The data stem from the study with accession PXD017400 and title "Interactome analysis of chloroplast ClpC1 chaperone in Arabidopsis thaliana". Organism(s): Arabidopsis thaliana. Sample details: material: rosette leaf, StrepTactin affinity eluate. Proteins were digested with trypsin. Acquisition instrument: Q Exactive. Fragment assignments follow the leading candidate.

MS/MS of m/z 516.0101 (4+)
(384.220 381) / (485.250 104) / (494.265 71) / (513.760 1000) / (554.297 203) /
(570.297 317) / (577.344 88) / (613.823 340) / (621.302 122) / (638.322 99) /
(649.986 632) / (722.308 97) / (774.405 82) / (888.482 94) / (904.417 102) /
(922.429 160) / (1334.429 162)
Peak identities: y10++ = 513.760, y18+++ = 649.986, y7++ = 384.220, y12++ = 613.823, y11++ = 570.297, b8 = 922.429, y9++ = 485.250, b8-H2O = 904.417
Match: LSSRDFESLGSDGRPGPQR
Match probability: 0.90
Modifications: none | Elemental formula: C85H137N29O31 | Calculated monoisotopic mass: 2060.0035 Da | Error: +3.8 ppm | Matched intensity: 75% | Bond coverage: 6 of 18 | Protein match: RNA-binding protein Y14 (Y14, F4I9J7) | Protein positions: 72-90 | Precursor neutral mass: 2060.011 Da